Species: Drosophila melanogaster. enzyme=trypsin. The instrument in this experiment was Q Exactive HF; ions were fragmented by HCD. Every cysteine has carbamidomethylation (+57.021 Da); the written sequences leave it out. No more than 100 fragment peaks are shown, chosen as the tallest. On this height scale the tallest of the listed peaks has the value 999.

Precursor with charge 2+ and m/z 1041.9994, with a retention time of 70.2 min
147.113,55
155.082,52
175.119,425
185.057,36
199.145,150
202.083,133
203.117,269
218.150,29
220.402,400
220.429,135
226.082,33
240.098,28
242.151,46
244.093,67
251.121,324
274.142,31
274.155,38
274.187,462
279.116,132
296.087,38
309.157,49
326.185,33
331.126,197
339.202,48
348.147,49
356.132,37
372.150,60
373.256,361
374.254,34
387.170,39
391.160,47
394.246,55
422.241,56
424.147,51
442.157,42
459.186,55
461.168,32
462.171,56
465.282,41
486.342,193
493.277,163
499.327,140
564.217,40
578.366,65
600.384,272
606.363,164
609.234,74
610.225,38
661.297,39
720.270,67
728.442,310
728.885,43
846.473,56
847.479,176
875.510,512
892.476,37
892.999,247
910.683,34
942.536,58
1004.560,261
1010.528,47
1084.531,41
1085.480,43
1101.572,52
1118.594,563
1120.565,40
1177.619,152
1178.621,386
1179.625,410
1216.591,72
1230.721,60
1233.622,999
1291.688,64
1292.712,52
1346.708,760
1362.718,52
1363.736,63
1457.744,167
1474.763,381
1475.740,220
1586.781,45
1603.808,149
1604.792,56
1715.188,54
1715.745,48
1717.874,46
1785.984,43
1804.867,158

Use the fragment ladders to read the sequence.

The precursor is at m/z 1041.9994, its charge is 2+, and its neutral mass is 2081.984 Da.

y ladder, read from the C-terminal end, beginning with water plus a proton (19.018):
y1 175.119: +156.101 = R
y2 274.187: +99.068 = V
y3 373.256: +99.069 = V
y4 486.342: +113.086 = L/I
y5 600.384: +114.042 = N
y6 728.442: +128.058 = Q
y7 875.510: +147.068 = F
y8 1004.560: +129.050 = E
y9 1118.594: +114.034 = N
y10 1233.622: +115.028 = D
y11 1346.708: +113.086 = L/I
y12 1474.763: +128.055 = Q
y13 1603.808: +129.045 = E
y15 1804.867: +201.059 = perhaps N + S (order unknown)
Remainder from the last y ion to MH+: 278.12 = perhaps F + M (order unknown)

b ladder from the N-terminus, baseline proton = 1.007:
b2 279.116: +278.109 = perhaps D + Y, or F + M (order unknown)
b? 609.234: +330.118 = a gap that this step does not resolve

These steps get as far as [gap 278.109][gap 201.059]EQLDNEFQNLVVR, leaving the gaps open. Each L may be isoleucine.

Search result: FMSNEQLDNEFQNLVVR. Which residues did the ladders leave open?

278.109 Da is FM, whose residues add up to 278.109.
201.059 Da is SN, whose residues add up to 201.075.
Its calculated mass is 2081.984 Da, and the precursor gives 2081.984.

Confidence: 99%
Peak assignments:
1233.622	y10
1346.708	y11
1118.594	y9
875.510	y7
274.187	y2
175.119	y1
1474.763	y12
373.256	y3
251.121	a2
728.442	y6
600.384	y5
1004.560	y8
331.126	internal SNE
486.342	y4
1457.744	y12-17
1804.867	y15
199.145	internal VV
1603.808	y13
202.083	internal SN
279.116	b2
609.234	b5
1216.591	y10-17
720.270	b6-17
244.093	internal NE
372.150	internal NEQ
459.186	internal SNEQ
1101.572	y9-17
391.160	internal NEF
242.151	internal QL
1586.781	y13-17
728.885	y12-18^2
226.082	internal NE-18